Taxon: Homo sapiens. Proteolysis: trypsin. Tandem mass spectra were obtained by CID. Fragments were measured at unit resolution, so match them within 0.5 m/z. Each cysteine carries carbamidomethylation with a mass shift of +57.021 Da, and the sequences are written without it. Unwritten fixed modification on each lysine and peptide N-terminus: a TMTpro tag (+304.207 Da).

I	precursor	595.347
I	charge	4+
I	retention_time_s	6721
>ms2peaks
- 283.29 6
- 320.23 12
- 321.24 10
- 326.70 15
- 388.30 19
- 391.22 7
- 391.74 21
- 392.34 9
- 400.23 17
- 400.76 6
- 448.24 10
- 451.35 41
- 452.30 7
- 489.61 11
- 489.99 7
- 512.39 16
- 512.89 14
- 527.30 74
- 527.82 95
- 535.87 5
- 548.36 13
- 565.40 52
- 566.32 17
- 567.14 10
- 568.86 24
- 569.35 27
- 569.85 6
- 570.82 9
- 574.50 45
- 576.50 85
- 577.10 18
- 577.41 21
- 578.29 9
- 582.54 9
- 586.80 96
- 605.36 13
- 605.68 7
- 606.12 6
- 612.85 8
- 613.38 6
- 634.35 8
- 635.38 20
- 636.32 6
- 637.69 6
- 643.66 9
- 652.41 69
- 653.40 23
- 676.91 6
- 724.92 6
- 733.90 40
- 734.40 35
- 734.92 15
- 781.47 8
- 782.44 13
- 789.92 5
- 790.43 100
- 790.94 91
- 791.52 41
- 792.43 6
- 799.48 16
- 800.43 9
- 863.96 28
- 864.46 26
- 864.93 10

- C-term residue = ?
  Lysine (K).

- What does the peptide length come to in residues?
  It contains 16 residues.

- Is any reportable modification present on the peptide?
  No, none.

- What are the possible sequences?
  VHGLALQISENLFSNK 0.99

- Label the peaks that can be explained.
  790.43 is b12++; 652.41 is y3; 565.40 is y2; 451.35 is y1; 733.90 is b11++; 863.96 is b13++; 568.86 is b8++; 653.40 is y3 isotope; 391.74 is b5++; 635.38 is y3-NH3; 566.32 is y2 isotope; 799.48 is y4; 512.39 is b7++; 782.44 is b5 or y4-NH3; 548.36 is y2-NH3; 800.43 is y4 isotope; 634.35 is y3-H2O; 452.30 is y1 isotope; 283.29 is y2++; 676.91 is b10++; 636.32 is y3-NH3 isotope; 724.92 is b11-H2O++

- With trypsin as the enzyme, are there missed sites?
  No missed sites.

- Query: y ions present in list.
  y1, y2, y3 and y4.

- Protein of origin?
  Monofunctional C1-tetrahydrofolate synthase, mitochondrial (MTHFD1L, Q6UB35), residues 153 to 168.

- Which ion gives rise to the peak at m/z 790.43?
  You are looking at b12++ at m/z 790.43, which corresponds to the first 12 residues (VHGLALQISENL), charge 2+.